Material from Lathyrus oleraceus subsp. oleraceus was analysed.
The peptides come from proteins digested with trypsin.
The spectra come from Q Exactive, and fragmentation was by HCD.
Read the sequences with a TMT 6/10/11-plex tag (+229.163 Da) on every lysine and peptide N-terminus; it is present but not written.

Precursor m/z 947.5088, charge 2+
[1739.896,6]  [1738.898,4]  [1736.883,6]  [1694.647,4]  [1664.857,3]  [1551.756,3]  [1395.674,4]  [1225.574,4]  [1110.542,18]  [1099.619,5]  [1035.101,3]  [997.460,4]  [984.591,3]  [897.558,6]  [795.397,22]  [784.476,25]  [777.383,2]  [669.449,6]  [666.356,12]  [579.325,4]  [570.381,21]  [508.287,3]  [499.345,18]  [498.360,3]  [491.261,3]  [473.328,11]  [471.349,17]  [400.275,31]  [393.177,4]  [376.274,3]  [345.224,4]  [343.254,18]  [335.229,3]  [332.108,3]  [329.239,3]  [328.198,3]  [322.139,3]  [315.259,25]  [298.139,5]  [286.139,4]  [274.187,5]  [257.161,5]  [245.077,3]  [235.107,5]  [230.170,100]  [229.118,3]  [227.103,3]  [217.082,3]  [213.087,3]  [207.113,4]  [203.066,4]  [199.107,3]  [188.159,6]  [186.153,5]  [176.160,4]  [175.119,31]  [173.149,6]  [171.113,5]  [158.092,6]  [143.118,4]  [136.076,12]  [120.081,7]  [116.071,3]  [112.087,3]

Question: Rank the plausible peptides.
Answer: IGVAVDLSDESAYAVR
Confidence in the match: almost certain

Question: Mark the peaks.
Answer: 230.170 is intact tag, 400.275 is b2, 175.119 is y1, 784.476 is b6, 315.259 is a1, 795.397 is y7, 570.381 is b4, 499.345 is b3, 1110.542 is y10, 343.254 is b1, 471.349 is a3, 136.076 is Y immonium, 666.356 is y6, 669.449 is b5, 158.092 is y1-NH3, 897.558 is b7, 171.113 is internal VA, 1099.619 is b9, 257.161 is y2-NH3, 235.107 is internal AY, 274.187 is y2, 286.139 is internal AVD, 143.118 is internal VA-CO, 345.224 is y3, 1395.674 is y13, 203.066 is internal SD, 207.113 is internal AY-CO, 393.177 is internal SAYA, 579.325 is y5, 997.460 is y9, 1225.574 is y11, 332.108 is internal SDE, 491.261 is y4-NH3, 112.087 is R-NH3 immonium, 1551.756 is y15, 508.287 is y4, 217.082 is internal ES, 229.118 is internal DL, 322.139 is internal SAY, 245.077 is internal DE, 328.198 is y3-NH3, 984.591 is b8, 777.383 is y7-H2O

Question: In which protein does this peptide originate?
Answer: Universal stress protein phos34 (KIW84_044052, A0A9D5ASI6, Pisum sativum), residues 45 to 60.

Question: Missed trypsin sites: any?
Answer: No missed cleavages.

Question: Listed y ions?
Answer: y1, y2, y3, y4, y5, y6, y7, y9, y10, y11, y13 and y15.